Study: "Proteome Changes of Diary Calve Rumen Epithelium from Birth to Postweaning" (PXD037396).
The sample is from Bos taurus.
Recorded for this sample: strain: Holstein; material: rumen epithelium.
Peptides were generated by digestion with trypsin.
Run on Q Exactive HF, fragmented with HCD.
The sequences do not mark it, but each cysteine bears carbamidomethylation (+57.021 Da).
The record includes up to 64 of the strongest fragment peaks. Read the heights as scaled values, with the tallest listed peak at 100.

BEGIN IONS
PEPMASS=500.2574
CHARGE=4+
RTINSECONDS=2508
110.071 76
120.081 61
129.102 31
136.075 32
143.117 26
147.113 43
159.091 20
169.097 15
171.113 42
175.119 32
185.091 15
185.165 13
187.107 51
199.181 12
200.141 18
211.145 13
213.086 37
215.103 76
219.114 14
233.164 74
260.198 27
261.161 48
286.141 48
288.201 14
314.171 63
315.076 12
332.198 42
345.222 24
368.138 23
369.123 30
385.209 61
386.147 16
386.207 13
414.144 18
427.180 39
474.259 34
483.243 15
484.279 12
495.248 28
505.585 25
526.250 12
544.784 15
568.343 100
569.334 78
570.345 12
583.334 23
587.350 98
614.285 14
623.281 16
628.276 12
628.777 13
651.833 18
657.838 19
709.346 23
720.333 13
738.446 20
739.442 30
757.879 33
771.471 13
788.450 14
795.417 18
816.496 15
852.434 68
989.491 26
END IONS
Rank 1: VDVAVPDVDVHGPDWHLK, probability 0.99
Mods: none
Molecular formula: C91H136N24O27
Error: -0.1 ppm
Share of listed intensity explained: 42%
Cleavages seen: 13 of 17
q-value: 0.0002
Taxon: Bos taurus
Explained peaks: imm H (110.071); y1-H2O (129.102); y1 (147.113); imm W (159.091); a2 (187.107); b2 (215.103); y2 (260.198); int(DVA) (286.141); b3 (314.171); b4 (385.209); int(PDVD) (427.180); b5 (484.279); y8^2 (495.248); y13^3 (505.585); int(PDVDV) (526.250); y9^2 (544.784); y4 (583.334); y11^2 (651.833); y12^2 (709.346); y13^2 (757.879); b8 (795.417); y7 (852.434); y8 (989.491)